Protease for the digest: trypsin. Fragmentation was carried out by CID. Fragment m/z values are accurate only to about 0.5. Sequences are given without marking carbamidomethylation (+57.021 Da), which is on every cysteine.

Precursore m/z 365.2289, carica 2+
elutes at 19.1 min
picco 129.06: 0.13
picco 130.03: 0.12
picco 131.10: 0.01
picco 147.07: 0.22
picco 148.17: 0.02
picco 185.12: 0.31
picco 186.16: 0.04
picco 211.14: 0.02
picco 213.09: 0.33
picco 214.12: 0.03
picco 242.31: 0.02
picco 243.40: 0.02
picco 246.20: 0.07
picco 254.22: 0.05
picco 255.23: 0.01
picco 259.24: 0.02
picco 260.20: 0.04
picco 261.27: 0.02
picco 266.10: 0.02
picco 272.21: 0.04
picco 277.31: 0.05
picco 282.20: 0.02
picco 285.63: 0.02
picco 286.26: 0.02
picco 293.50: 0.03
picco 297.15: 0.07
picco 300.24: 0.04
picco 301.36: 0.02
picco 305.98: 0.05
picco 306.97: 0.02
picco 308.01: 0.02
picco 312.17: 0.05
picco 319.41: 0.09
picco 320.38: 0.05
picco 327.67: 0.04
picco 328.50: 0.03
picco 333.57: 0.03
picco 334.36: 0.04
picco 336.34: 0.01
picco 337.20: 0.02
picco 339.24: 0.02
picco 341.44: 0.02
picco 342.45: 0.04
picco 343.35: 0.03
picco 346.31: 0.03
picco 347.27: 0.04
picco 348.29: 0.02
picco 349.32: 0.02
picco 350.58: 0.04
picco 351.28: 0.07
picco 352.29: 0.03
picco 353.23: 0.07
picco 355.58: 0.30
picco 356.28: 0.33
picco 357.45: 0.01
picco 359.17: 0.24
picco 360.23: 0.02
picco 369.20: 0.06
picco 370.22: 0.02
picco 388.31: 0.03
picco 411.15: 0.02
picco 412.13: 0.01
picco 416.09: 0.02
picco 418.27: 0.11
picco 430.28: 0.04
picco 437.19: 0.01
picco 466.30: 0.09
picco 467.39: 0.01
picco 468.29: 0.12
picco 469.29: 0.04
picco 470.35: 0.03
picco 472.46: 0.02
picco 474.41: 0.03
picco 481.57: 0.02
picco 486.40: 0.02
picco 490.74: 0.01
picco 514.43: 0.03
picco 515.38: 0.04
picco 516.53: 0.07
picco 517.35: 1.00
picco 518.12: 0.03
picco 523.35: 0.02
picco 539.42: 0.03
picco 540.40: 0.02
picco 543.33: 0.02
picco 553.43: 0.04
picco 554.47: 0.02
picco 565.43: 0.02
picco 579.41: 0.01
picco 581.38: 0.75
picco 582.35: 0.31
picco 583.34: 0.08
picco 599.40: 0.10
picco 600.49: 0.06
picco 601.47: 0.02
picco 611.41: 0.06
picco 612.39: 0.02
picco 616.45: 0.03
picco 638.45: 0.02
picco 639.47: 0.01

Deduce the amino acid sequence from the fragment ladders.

The 2+ precursor ion, m/z 365.2289, has neutral mass 728.443 Da.

y series, read from the C-terminus, beginning at water plus a proton (19.018):
y1 147.07: +128.05 = K/Q
y? 418.27: +271.20 = a gap that may be D + R (this step gives no order)
y? 517.35: +99.08 = V
y? 616.45: +99.10 = V
Remaining mass between the last y ion and MH+: 113.00 = L/I

Series: b; read from: N-terminus; start: a proton (1.007):
b2 213.09: +212.08 = a gap that may be D + P, or L/I + V (this step gives no order)
b3 312.17: +99.08 = V
b? 468.29: +156.12 = a gap that may be R, or G + V (this step gives no order)
From the final b ion to the full peptide (MH+, water subtracted): 243.15 = a gap that may be D + K/Q, or E + N, or G + W, or R + S (this step gives no order)

The complement of y 147.07 lies 115.10 from b 468.29: D

Combined: LVV{156.12}D(K/Q). These steps give only the mass of each gap. Each L may be isoleucine.

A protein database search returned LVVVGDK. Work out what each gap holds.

VG accounts for the 156.12 gap (calc. 156.090).
Total: 728.443 Da calculated, 728.443 Da from the precursor.

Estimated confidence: high, 98%
Fragment matches: 129.06: y1-H2O+, 147.07: y1+, 185.12: a2+, 213.09: b2+, 312.17: b3+, 356.28: precursor-H2O++, 418.27: y4+, 468.29: b5+, 469.29: b5+ iso1, 517.35: y5+, 565.43: b6-H2O+, 599.40: y6-NH3+, 616.45: y6+